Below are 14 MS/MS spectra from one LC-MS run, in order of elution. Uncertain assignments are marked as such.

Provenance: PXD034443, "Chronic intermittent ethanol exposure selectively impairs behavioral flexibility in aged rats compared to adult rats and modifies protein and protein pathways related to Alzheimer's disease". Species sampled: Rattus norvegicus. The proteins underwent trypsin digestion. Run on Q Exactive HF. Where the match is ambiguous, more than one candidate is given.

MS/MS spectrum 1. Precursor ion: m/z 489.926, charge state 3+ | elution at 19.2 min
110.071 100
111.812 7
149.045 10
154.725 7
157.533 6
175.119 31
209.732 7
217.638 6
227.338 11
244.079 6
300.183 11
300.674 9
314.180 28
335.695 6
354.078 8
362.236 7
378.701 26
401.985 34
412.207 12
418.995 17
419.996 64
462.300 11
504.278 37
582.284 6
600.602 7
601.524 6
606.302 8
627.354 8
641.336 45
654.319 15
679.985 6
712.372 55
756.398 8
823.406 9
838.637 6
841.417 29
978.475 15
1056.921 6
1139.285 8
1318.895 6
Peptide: [TMTpro]-GQHQ[Deamidated]AHSLER [secure, 99%]
Theoretical neutral mass: 1466.7551 Da
Matched intensity: 60%
Bond coverage: 7 of 9
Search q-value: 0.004
Ions assigned: 175.119 [y1]; 504.278 [y4]; 641.336 [y5]; 712.372 [y6]; 841.417 [y7]; 978.475 [y8]; 362.236 [b1]; 627.354 [b3]; 314.180 [b3^2+]; 756.398 [b4]; 378.701 [b4^2+]; 823.406 [y7-H2O]; 412.207 [y7-H2O^2+]; 462.300 [a2]; 110.071 [imm H]

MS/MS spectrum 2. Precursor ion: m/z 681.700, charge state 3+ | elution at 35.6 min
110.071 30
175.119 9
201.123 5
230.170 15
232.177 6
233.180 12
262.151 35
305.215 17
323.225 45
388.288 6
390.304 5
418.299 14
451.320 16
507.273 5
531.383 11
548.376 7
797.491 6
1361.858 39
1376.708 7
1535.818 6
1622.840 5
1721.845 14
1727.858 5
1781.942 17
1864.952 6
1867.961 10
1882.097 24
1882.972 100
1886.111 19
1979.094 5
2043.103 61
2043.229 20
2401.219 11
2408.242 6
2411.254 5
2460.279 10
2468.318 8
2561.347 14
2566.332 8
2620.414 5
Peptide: no peptide assigned

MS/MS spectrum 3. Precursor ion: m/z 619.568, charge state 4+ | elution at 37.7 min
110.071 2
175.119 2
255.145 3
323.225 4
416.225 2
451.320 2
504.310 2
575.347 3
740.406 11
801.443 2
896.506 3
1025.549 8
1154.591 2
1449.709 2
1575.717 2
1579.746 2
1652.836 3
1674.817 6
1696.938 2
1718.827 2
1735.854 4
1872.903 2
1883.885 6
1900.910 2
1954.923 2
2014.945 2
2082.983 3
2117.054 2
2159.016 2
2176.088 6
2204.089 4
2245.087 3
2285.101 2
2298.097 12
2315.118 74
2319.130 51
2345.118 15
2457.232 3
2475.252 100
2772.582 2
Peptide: [TMTpro]-AQAPELQQEEERPGAVGSPR with a sodium ion in place of a proton (+21.982 Da) (unlocalised) [probable, 90%]
Protein: IQ motif and SEC7 domain-containing protein 3 (Iqsec3, Q76M68)
Residues: 238-257
Ions assigned: 175.119 [y1]; 416.225 [y4]; 740.406 [y8]; 896.506 [y9]; 1025.549 [y10]; 1154.591 [y11]; 1652.836 [y15]; 1900.910 [y17]; 504.310 [b2]; 575.347 [b3]; 1579.746 [b11]; 1735.854 [b12]; 2117.054 [b17]; 2204.089 [b18]; 255.145 [y2-NH3]; 1883.885 [y17-NH3]; 1954.923 [y18-NH3]; 2082.983 [y19-NH3]; 1718.827 [b12-NH3]; 1872.903 [b14-NH3]; 2176.088 [a18]; 2475.252 [prec]

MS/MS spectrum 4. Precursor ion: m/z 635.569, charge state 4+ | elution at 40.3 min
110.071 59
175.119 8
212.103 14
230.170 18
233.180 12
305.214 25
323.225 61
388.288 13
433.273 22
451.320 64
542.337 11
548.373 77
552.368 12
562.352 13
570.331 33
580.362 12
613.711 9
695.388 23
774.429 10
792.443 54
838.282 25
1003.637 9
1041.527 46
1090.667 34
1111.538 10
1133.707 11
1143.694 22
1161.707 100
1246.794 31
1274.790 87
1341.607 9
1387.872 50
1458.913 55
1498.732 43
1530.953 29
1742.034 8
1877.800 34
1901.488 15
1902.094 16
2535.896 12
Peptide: [TMTpro]-QHLENDPGSNEDTDIPK[TMTpro], carrying a sodium ion in place of a proton (+21.982 Da) at an undetermined site [uncertain, 40%]
Ions assigned: 451.320 [y1]; 548.373 [y2]; 1498.732 [y11]; 433.273 [b1]; 570.331 [b2]; 1041.527 [b6]; 542.337 [a2]; 110.071 [imm H]; 305.214 [whole tag]

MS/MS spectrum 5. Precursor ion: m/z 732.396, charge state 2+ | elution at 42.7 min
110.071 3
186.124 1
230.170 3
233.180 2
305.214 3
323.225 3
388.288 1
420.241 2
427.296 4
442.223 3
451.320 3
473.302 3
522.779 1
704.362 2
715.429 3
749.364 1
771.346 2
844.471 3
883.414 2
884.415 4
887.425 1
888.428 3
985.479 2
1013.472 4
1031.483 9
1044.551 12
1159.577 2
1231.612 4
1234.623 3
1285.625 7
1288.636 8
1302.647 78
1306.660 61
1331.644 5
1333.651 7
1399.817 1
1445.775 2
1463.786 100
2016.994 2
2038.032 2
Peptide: [TMTpro]-DAEELEK[TMTpro] with a sodium ion in place of a proton (+21.982 Da); the site is not settled [uncertain, 40%]
Ions assigned: 451.320 [y1]; 844.471 [y4]; 1044.551 [y6]; 522.779 [y6^2+]; 420.241 [b1]; 771.346 [b4]; 1013.472 [b6]; 985.479 [a6]; 1463.786 [prec]; 305.214 [whole tag]

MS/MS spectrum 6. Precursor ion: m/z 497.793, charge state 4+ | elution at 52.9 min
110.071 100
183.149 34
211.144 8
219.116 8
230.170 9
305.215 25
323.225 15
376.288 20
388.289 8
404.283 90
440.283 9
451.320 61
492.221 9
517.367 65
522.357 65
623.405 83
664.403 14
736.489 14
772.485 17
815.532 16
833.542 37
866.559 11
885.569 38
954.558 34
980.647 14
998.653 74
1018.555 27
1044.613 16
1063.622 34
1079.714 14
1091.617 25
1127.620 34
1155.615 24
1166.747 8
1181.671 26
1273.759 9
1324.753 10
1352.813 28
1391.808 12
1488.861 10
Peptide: [TMTpro]-VIM[Oxidation]VT[Dehydrated]GDHPITAK[TMTpro] [uncertain, 50%] or [TMTpro]-VIM[Oxidation]VTGD[Dehydrated]HPITAK[TMTpro] [uncertain, 40%]
The site of the modification is ambiguous.
Ions assigned (first sequence): 451.320 [y1]; 522.357 [y2]; 623.405 [y3]; 736.489 [y4]; 833.542 [y5]; 1324.753 [y10]; 404.283 [b1]; 517.367 [b2]; 664.403 [b3]; 1018.555 [b7]; 1155.615 [b8]; 815.532 [y5-H2O]; 954.558 [b7-CH4SO]; 1091.617 [b8-CH4SO]; 376.288 [a1]; 1127.620 [a8]; 183.149 [int(PI-CO)]; 211.144 [int(PI)]; 110.071 [imm H]; 305.215 [whole tag]

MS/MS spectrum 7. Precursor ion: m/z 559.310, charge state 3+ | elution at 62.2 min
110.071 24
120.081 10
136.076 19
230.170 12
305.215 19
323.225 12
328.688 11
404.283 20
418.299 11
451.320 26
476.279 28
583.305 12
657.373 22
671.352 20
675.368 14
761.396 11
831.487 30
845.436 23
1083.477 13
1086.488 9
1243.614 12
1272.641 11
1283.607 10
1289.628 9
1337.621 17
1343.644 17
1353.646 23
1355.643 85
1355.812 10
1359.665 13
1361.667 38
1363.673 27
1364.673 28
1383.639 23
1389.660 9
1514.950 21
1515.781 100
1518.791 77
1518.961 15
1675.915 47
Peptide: unknown

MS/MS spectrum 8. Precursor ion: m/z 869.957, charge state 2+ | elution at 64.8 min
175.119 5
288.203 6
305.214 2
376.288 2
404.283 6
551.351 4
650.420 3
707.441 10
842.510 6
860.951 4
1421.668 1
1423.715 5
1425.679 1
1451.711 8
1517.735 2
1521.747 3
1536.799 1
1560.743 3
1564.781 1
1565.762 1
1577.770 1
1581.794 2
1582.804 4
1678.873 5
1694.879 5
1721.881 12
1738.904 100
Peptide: [TMTpro]-VFVGYNSTGAELR, carrying a sodium ion in place of a proton (+21.982 Da) at an undetermined site [probable, 90%]
Protein: Synaptotagmin-1 (Syt1, P21707)
Residues: 376-388
Ions assigned: 175.119 [y1]; 288.203 [y2]; 404.283 [b1]; 551.351 [b2]; 650.420 [b3]; 707.441 [b4]; 1451.711 [b11]; 1564.781 [b12]; 376.288 [a1]; 1423.715 [a11]; 1536.799 [a12]; 860.951 [prec-H2O^2+]; 1738.904 [prec]; 305.214 [whole tag]

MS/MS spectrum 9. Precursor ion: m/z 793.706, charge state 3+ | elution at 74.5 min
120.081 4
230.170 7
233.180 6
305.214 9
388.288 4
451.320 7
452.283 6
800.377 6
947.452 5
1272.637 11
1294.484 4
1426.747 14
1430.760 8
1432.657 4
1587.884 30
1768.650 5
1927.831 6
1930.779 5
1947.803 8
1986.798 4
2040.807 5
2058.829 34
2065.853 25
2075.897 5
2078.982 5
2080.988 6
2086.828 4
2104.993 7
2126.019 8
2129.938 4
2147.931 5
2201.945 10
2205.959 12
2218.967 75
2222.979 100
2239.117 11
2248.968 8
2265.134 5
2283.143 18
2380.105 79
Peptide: [TMTpro]-FC[Carbamidomethyl]GMFC[Carbamidomethyl]PVEGSSENK[TMTpro] + a sodium ion in place of a proton (+21.982 Da) (site open) [uncertain, 40%]
Ions assigned: 451.320 [y1]; 1272.637 [y9]; 1432.657 [y10]; 1927.831 [y14]; 452.283 [b1]; 800.377 [b4]; 947.452 [b5]; 120.081 [imm F]; 305.214 [whole tag]

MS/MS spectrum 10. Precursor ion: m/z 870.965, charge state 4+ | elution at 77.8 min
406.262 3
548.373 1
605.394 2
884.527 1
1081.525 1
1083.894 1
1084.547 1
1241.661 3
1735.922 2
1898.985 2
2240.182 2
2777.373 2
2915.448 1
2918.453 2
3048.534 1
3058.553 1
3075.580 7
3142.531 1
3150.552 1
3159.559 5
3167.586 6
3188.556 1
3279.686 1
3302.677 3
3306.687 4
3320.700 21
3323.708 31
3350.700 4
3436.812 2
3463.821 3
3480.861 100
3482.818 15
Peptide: unassigned

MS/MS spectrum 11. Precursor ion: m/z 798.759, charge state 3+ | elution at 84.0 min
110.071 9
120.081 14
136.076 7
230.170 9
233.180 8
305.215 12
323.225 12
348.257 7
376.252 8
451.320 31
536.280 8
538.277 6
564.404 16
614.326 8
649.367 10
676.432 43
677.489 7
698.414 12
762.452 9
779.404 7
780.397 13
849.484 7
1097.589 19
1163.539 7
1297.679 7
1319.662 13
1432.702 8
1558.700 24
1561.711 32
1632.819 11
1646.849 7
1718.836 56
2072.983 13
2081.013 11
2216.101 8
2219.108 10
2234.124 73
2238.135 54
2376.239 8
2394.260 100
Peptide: [TMTpro]-AC[Carbamidomethyl]LISLGYDIGNDPQK[TMTpro] + a sodium ion in place of a proton (+21.982 Da) (site open) [probable, 90%]
Protein: Actinin, alpha 1 (Actn1, Q6T487)
Residues: 773-788
Ions assigned: 451.320 [y1]; 676.432 [y3]; 1432.702 [y10]; 1632.819 [y12]; 376.252 [b1]; 536.280 [b2]; 649.367 [b3]; 762.452 [b4]; 849.484 [b5]; 1319.662 [b9]; 1718.836 [b13]; 348.257 [a1]; 2394.260 [prec]; 136.076 [imm Y]; 305.215 [whole tag]

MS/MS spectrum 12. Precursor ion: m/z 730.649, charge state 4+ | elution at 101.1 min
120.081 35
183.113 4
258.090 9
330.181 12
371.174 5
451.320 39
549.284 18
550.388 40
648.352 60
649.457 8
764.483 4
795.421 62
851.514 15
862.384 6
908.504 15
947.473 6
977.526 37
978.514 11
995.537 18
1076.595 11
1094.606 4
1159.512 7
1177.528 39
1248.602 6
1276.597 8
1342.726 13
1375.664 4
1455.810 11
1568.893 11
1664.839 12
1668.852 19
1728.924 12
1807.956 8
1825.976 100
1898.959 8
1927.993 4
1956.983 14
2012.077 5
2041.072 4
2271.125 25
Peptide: unidentified

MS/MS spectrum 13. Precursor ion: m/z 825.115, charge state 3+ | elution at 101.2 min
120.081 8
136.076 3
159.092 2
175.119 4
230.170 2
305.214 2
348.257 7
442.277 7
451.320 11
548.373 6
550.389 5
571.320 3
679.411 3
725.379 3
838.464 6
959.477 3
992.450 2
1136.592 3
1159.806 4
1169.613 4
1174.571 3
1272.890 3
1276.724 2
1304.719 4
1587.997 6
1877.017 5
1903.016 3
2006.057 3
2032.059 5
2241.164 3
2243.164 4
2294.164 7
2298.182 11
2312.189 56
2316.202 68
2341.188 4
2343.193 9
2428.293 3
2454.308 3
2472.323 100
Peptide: unassigned

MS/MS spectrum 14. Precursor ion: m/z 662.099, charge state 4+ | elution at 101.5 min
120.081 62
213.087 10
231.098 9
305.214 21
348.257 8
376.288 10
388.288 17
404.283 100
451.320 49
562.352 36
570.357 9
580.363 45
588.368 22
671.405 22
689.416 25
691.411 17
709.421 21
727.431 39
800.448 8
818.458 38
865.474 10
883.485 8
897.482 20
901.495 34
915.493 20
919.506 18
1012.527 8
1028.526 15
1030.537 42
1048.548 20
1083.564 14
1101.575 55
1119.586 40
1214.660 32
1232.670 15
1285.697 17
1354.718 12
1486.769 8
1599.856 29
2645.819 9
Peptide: [TMTpro]-VPSTET[Dehydrated]EALASNLMGMFEK[TMTpro] [uncertain, 50%] or [TMTpro]-VPSTETE[Dehydrated]ALASNLMGMFEK[TMTpro] [outside chance, 35%]
The site of the modification is ambiguous.
Ions assigned (first sequence): 451.320 [y1]; 580.363 [y2]; 727.431 [y3]; 915.493 [y5]; 404.283 [b1]; 588.368 [b3]; 689.416 [b4]; 818.458 [b5]; 901.495 [b6]; 1030.537 [b7]; 1101.575 [b8]; 1214.660 [b9]; 1285.697 [b10]; 1486.769 [b12]; 1599.856 [b13]; 562.352 [y2-H2O]; 709.421 [y3-H2O]; 897.482 [y5-H2O]; 1028.526 [y6-H2O]; 570.357 [b3-H2O]; 671.405 [b4-H2O]; 800.448 [b5-H2O]; 883.485 [b6-H2O]; 1012.527 [b7-H2O]; 1083.564 [b8-H2O]; 1354.718 [b11-H2O]; 376.288 [a1]; 213.087 [int(ET[Dehydrated])]; 231.098 [int(TE)]; 120.081 [imm F]; 305.214 [whole tag]